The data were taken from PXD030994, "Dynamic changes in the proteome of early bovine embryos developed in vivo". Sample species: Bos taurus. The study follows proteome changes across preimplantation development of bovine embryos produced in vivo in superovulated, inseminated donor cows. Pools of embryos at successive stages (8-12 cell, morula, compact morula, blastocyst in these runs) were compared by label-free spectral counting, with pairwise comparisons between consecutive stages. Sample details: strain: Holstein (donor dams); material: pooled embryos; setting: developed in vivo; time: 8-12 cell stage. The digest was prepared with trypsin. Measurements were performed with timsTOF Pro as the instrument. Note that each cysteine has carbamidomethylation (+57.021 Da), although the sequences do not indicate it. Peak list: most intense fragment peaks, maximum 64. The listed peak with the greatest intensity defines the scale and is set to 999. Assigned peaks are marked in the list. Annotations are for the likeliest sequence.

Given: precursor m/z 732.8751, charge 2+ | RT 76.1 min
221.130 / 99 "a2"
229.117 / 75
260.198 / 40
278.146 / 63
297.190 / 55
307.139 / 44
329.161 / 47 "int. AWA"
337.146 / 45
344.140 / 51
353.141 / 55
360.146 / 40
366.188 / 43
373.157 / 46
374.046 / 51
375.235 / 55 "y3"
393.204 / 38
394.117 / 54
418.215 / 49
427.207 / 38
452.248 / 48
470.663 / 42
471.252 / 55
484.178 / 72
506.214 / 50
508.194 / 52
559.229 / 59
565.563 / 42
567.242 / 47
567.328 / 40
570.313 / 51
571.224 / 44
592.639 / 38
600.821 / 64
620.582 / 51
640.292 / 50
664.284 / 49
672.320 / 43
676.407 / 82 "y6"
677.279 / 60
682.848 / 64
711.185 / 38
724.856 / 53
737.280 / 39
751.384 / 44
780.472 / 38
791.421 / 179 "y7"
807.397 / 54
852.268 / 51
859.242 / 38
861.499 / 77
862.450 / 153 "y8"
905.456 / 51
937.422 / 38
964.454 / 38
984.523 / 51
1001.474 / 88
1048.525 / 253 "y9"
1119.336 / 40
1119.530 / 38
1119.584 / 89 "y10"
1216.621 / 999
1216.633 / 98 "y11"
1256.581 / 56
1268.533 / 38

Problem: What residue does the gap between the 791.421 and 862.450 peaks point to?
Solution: They sit 71.029 apart, and that matches alanine (A) (residue mass 71.037).

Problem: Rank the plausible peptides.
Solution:
1. TFPAWADTSILSR: 99%

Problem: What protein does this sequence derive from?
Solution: Methylmalonate-semialdehyde/malonate-semialdehyde dehydrogenase [acylating], mitochondrial (ALDH6A1, Q07536), residues 91 to 103.

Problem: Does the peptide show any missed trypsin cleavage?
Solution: None were missed.

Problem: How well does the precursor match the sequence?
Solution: We calculate m/z 732.8777, so the error is -3.6 ppm.